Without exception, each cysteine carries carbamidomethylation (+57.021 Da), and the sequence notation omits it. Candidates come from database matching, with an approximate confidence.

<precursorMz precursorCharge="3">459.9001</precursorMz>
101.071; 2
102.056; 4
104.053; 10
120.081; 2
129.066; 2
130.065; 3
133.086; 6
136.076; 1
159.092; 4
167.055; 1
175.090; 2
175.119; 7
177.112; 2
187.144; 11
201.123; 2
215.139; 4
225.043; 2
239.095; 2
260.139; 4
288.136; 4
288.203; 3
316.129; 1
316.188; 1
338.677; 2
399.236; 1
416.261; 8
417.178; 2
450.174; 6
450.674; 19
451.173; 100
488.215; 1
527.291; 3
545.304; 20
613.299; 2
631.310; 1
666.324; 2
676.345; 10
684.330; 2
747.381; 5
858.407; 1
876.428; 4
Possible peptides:
* TLTWEAMEQIR, probability 99%
Modifications: none
Elemental formula: C60H96N16O19S
Precursor error: +1.9 ppm
Explained intensity: 40%
Cleavages seen: 9 of 10
Organism: Homo sapiens
Peak labels:
101.071: imm(Q)
102.056: imm(E)
104.053: imm(M)
159.092: imm(W)
175.119: y1
187.144: a2
215.139: b2
288.203: y2
316.188: b3
338.677: y5++
399.236: y3-NH3
416.261: y3
417.178: internal TWE
488.215: internal TWEA
527.291: y4-H2O
545.304: y4
613.299: b5-H2O
631.310: b5
676.345: y5
684.330: b6-H2O
747.381: y6
858.407: y7-H2O
876.428: y7

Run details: The biological material was derived from Homo sapiens. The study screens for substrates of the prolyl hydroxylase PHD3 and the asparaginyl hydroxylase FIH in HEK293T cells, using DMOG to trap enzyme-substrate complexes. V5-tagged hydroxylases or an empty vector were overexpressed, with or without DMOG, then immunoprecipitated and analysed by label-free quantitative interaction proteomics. Sample conditions: strain: HEK293T; medium: DMEM with 10% fetal calf serum and 2 mM glutamine; method: Q Exactive, HCD, label-free. Proteolysis: trypsin. Fragmentation method: HCD.